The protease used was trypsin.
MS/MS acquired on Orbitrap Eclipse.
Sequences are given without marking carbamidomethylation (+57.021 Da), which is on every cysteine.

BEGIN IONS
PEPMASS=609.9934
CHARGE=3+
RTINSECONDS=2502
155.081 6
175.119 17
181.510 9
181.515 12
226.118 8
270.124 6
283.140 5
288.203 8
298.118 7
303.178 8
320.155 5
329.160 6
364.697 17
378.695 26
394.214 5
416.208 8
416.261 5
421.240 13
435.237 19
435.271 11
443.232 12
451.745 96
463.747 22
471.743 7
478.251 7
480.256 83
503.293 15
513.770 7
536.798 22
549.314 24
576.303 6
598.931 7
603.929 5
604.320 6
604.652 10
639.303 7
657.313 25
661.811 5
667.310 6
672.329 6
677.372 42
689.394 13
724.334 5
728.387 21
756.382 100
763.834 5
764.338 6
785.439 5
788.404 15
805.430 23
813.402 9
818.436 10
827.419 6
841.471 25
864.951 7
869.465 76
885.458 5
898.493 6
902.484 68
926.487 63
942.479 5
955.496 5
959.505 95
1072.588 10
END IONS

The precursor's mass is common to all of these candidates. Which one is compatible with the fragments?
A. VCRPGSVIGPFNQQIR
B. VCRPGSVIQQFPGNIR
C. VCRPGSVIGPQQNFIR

Option C, VCRPGSVIGPQQNFIR. Looking at matched b and y ions, we get 21 for A, 15 for B and 23 for C.

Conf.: 99%
Assigned peaks: int PG = 155.081, y1 = 175.119, int PQ = 226.118, int GPQ = 283.140, y2 = 288.203, b6-H2O^2+ = 320.155, b6^2+ = 329.160, b7^2+ = 378.695, b3 = 416.208, b8^2+ = 435.237, y3 = 435.271, y7-NH3^2+ = 443.232, y7^2+ = 451.745, b9^2+ = 463.747, y8-NH3^2+ = 471.743, y8^2+ = 480.256, y9^2+ = 536.798, y4 = 549.314, b11^2+ = 576.303, precursor-NH3^3+ = 604.320, precursor-NH3^3+ isotope = 604.652, b6-H2O = 639.303, b6 = 657.313, y5 = 677.372, a7 = 728.387, b7 = 756.382, y6-NH3 = 788.404, y6 = 805.430, a8 = 841.471, y15^2+ = 864.951, b8 = 869.465, y7-NH3 = 885.458, a9 = 898.493, y7 = 902.484, b9 = 926.487, y8-NH3 = 942.479, y8 = 959.505, y9 = 1072.588